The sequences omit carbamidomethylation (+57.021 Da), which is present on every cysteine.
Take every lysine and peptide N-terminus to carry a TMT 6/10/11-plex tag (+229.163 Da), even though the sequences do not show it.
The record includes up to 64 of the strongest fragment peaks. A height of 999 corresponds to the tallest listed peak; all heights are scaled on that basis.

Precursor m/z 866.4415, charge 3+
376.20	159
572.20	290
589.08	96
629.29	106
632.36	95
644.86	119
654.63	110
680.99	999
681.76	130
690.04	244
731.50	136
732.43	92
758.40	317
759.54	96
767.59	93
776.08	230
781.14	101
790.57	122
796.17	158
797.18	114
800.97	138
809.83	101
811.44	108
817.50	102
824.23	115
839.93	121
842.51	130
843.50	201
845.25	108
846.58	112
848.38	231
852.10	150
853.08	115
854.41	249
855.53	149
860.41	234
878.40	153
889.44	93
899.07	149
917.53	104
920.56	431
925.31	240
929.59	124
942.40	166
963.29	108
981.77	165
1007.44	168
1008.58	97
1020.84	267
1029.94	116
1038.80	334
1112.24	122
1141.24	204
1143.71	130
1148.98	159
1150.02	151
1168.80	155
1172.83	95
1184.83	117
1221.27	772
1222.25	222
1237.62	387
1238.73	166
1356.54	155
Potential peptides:
1. AQEAELARFDTEEELNFLSR (0.99)
Molecular formula: C110[13C]4H178N29[15N]O39 | Theoretical neutral mass: 2596.2972 Da | Error: +2.1 ppm | Bonds covered: 12 of 19 | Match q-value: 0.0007 | Precursor neutral mass: 2596.303 Da
Peak labels: 680.99 -> b(10)++ or y(17)+++, 920.56 -> y(15)++, 1237.62 -> y(10)+, 1038.80 -> b(16)++, 758.40 -> b(5)+, 1020.84 -> y(17)++, 854.41 -> b(6)-NH3+, 925.31 -> b(14)++ or b(7)-NH3+, 1007.44 -> y(8)+, 942.40 -> b(7)+, 1238.73 -> y(10)+ isotope, 981.77 -> b(15)++, 1148.98 -> y(19)++, 796.17 -> b(12)++, 1168.80 -> b(18)++, 878.40 -> y(7)+, 855.53 -> b(6)-NH3+ isotope, 1112.24 -> b(17)++, 629.29 -> b(4)+, 1008.58 -> y(8)+ isotope, 759.54 -> b(5)+ isotope

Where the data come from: Taxonomy: Rattus norvegicus. Conditions of this sample: strain: Han Wistar (RjHan:WI); time: 12 weeks on diet; diet: CDAA and CSAA animals mixed in one TMT plex. Digestion protease: trypsin. Mass spectrometer: Orbitrap Fusion Lumos. Fragmentation method: CID. Fragment tolerance: 0.5 m/z.